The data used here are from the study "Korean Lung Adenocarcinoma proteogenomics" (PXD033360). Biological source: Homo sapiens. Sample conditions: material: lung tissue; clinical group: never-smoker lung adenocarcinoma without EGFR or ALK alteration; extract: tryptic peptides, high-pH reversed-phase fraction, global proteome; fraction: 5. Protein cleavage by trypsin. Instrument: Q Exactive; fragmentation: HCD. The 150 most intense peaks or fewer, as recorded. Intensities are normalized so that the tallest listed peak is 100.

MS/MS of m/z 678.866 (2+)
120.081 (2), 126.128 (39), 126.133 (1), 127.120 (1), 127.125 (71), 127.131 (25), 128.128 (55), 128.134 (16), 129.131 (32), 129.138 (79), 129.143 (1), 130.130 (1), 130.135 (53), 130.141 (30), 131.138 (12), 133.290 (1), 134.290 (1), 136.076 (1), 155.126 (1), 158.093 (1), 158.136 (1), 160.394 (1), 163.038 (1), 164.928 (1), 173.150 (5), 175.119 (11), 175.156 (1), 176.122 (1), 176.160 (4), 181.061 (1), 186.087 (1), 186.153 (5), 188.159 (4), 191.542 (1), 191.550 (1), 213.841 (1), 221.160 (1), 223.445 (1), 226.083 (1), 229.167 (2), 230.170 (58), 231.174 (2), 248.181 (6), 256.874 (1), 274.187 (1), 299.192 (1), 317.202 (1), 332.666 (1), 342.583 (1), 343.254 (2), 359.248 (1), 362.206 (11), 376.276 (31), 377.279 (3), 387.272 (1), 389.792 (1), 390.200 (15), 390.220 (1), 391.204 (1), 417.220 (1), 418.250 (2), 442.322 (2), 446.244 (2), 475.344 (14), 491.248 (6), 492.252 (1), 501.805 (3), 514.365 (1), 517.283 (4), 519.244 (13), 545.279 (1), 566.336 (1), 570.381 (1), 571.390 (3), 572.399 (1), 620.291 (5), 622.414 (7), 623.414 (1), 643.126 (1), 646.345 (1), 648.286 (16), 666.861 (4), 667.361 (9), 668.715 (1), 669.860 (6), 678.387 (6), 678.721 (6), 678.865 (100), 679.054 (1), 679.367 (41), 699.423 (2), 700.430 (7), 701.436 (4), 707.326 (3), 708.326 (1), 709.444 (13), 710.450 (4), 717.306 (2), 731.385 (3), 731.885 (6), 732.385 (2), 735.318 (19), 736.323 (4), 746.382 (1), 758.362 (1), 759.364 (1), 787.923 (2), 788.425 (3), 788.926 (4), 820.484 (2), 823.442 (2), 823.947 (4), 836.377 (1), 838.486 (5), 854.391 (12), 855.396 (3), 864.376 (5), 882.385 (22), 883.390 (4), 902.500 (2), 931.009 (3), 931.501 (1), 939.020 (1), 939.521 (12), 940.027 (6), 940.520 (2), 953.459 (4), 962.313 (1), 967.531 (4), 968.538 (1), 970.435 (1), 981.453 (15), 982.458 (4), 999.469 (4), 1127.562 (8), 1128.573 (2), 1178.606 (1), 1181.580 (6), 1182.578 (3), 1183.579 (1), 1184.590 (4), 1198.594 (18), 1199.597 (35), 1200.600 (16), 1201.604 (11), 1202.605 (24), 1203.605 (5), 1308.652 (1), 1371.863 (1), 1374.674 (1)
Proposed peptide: [TMT6plex]-C[Carbamidomethyl]EESFVK[TMT6plex]
Confidence: confident
Modifications: a TMT 6/10/11-plex tag on the N-terminus, carbamidomethylation on C1 and a TMT 6/10/11-plex tag on K7; Calculated monoisotopic mass: 1355.7161 Da; Share of listed intensity explained: 73%; Backbone bonds with an ion: 6 of 6; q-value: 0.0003; Precursor neutral mass: 1355.717 Da; Order not shown by the fragments: none
Matched peaks:
mz,ion
120.08,imm(F)
126.13,reporter ion
126.13,reporter ion
127.12,reporter ion
127.13,reporter ion
127.13,reporter ion
128.13,reporter ion
128.13,reporter ion
129.13,reporter ion
129.14,reporter ion
129.14,reporter ion
130.13,reporter ion
130.14,reporter ion
130.14,reporter ion
131.14,reporter ion
230.17,tag ion
231.17,tag ion 13C
359.25,y1-NH3
362.21,a1
376.28,y1
377.28,y1 13C
390.20,b1
391.20,b1 13C
475.34,y2
491.25,a2
492.25,a2 13C
519.24,b2
620.29,a3
622.41,y3
623.41,y3 13C
648.29,b3
669.86,precursor-H2O^2+
678.87,precursor^2+
679.37,precursor^2+ 13C
707.33,a4
708.33,a4 13C
709.44,y4
710.45,y4 13C
717.31,b4-H2O
735.32,b4
736.32,b4 13C
820.48,y5-H2O
838.49,y5
854.39,a5
855.40,a5 13C
864.38,b5-H2O
882.39,b5
883.39,b5 13C
953.46,a6
967.53,y6
968.54,y6 13C
981.45,b6
982.46,b6 13C